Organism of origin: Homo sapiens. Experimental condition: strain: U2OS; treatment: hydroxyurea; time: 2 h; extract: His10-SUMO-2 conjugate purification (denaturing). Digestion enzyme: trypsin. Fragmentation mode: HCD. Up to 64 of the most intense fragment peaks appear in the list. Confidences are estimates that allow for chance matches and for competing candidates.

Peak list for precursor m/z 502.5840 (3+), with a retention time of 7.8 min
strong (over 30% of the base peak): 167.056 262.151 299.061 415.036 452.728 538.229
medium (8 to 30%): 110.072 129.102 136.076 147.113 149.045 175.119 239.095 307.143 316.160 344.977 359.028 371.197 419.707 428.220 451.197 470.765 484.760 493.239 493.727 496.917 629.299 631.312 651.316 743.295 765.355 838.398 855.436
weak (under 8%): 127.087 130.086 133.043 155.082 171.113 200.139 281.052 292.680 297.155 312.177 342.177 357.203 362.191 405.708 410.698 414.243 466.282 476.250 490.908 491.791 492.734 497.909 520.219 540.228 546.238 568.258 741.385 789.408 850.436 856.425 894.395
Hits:
- RKEPTENISGSC(+57.02)K 99%
Calculated mass: 1504.7304 Da
Intensity explained: 33%
From protein: Inactive histone-lysine N-methyltransferase 2E (KMT2E, Q8IZD2)
Protein positions: 804-816
Protein's organism: Homo sapiens
Order not shown by the fragments: R1-E3, P4-T5, G10-S11
Explained peaks:
m/z 129.102: y1-H2O
m/z 130.086: y1-NH3
m/z 133.043: imm C(cam)
m/z 147.113: y1
m/z 307.143: y2
m/z 362.191: b6-H2O++
m/z 371.197: b6++
m/z 414.243: b3
m/z 419.707: b7-NH3++
m/z 428.220: b7++
m/z 451.197: y4
m/z 476.250: b8-NH3++
m/z 484.760: b8++
m/z 520.219: y5-H2O
m/z 538.229: y5
m/z 651.316: y6
m/z 741.385: b6
m/z 765.355: y7
m/z 838.398: b7-NH3
m/z 855.436: b7
m/z 894.395: y8